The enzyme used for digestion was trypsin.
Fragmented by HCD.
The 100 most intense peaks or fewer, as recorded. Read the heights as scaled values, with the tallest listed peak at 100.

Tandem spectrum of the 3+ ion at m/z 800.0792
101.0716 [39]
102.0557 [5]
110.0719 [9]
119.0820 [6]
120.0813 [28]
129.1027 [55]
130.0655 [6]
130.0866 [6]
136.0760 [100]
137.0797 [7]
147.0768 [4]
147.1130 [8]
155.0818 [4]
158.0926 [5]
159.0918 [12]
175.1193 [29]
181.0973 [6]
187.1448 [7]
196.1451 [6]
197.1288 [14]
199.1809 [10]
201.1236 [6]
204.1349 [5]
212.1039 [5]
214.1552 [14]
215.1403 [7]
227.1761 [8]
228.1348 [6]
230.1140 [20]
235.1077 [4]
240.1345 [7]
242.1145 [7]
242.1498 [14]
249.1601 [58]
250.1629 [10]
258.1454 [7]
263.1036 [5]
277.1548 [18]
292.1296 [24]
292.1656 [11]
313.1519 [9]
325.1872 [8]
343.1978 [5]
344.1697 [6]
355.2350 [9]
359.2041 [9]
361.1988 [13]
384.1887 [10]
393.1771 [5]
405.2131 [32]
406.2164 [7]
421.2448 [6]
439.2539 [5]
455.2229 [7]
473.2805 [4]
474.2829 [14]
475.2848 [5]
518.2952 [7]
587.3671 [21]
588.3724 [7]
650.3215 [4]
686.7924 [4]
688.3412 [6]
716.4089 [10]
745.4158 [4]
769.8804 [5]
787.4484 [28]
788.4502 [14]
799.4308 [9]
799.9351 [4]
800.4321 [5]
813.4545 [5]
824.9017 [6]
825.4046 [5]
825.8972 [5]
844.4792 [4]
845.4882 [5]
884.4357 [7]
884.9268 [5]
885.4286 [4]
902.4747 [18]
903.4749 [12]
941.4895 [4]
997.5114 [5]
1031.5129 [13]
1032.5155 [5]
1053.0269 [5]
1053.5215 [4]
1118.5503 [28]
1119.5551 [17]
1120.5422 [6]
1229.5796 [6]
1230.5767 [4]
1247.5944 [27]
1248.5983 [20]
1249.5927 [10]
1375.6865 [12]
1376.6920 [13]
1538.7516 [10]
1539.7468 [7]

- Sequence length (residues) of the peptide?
  19 amino acid residues.

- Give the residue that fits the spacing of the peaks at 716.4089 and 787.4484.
  The gap amounts to 71.0395; the matching residue is alanine (A) at residue mass 71.0371.

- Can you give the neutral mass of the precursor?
  Take the m/z, subtract 1.00728, multiply what remains by 3, and you get 2397.216 Da.

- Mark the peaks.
  101.0716 (immonium Q); 102.0557 (immonium E); 136.0760 (immonium Y); 137.0797 (immonium Y iso1); 158.0926 (y1-NH3); 159.0918 (immonium W); 175.1193 (y1); 187.1448 (internal LT-CO); 197.1288 (internal LT-H2O); 199.1809 (internal LL-CO); 212.1039 (internal TQ-H2O); 214.1552 (internal QL-CO); 215.1403 (internal LT); 227.1761 (internal LL); 230.1140 (internal TQ); 240.1345 (internal KE-H2O); 242.1498 (internal QL); 249.1601 (a2); 250.1629 (a2 iso1); 258.1454 (internal KE); 277.1548 (b2); 292.1296 (internal YQ); 292.1656 (internal YK); 325.1872 (internal LTQ-H2O); 343.1978 (internal LTQ); 344.1697 (y2-NH3); 355.2350 (internal QLL); 361.1988 (y2); 393.1771 (internal TQY); 405.2131 (b3); 406.2164 (b3 iso1); 474.2829 (y3); 475.2848 (y3 iso1); 518.2952 (b4); 587.3671 (y4); 588.3724 (y4 iso1); 688.3412 (y11 2+); 716.4089 (y5); 769.8804 (y12 2+); 787.4484 (y6); 788.4502 (y6 iso1); 824.9017 (y13-H2O 2+); 825.4046 (y13-H2O 2+ iso1); 884.4357 (y14 2+); 902.4747 (y7); 903.4749 (y7 iso1); 997.5114 (y16 2+); 1031.5129 (y8); 1032.5155 (y8 iso1); 1053.0269 (y17-NH3 2+); 1053.5215 (y17-NH3 2+ iso1); 1118.5503 (y9); 1119.5551 (y9 iso1); 1229.5796 (y10-H2O); 1230.5767 (y10-H2O iso1); 1247.5944 (y10); 1248.5983 (y10 iso1); 1249.5927 (y10 iso2); 1375.6865 (y11); 1376.6920 (y11 iso1); 1538.7516 (y12); 1539.7468 (y12 iso1)

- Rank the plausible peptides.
  LYQLLTQYKESEDAELLWR (confidence 0.99)

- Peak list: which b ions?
  b2, b3 and b4.

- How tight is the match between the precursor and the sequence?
  By calculation the m/z is 800.0812, which means an error of -2.4 ppm.